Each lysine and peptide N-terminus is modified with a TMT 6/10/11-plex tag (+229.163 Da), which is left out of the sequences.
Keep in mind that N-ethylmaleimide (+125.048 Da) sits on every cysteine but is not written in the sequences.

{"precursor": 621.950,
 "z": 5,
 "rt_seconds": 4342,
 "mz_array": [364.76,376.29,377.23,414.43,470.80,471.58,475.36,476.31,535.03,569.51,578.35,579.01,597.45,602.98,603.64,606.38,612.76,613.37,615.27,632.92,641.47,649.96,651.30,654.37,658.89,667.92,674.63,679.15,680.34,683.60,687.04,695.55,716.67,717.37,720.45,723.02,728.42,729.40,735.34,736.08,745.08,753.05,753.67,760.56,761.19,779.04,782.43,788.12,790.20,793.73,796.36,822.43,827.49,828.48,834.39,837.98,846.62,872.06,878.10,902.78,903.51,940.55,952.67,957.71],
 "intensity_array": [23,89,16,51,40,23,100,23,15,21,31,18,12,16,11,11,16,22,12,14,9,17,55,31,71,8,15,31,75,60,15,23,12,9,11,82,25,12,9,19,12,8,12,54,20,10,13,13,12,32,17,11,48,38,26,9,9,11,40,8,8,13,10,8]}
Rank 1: EQQIVIQSSGGLSKDDIENMVK [very high]
PTMs: only the fixed ones | Formula: C125[13C]12H232N31[15N]3O44S | Monoisotopic mass: 3104.6996 Da | Matched intensity: 45% | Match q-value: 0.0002 | Protein: Stress-70 protein, mitochondrial (Hspa9, P38647) | Residues: 542-563 | Neutral mass: 3104.714 Da
Fragment assignments:
376.29: y_1
377.23: y_1 M+1
475.36: y_2
476.31: y_2 M+1
606.38: y_3
615.27: b_3
651.30: y_14 3+
679.15: b_11 2+
680.34: y_15 3+
720.45: y_4
723.02: y_16 3+
728.42: b_4
729.40: b_4 M+1
735.34: b_12 2+
760.56: y_17 3+
779.04: b_13 2+
793.73: y_18 3+
827.49: b_5
940.55: b_6
957.71: b_14 2+

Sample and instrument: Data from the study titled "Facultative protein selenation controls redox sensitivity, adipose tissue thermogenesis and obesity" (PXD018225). The sample was obtained from Mus musculus. Enzyme: trypsin. Spectra were recorded on LTQ Orbitrap Velos using CID fragmentation. Fragment masses are of low resolution, good to about 0.5 m/z.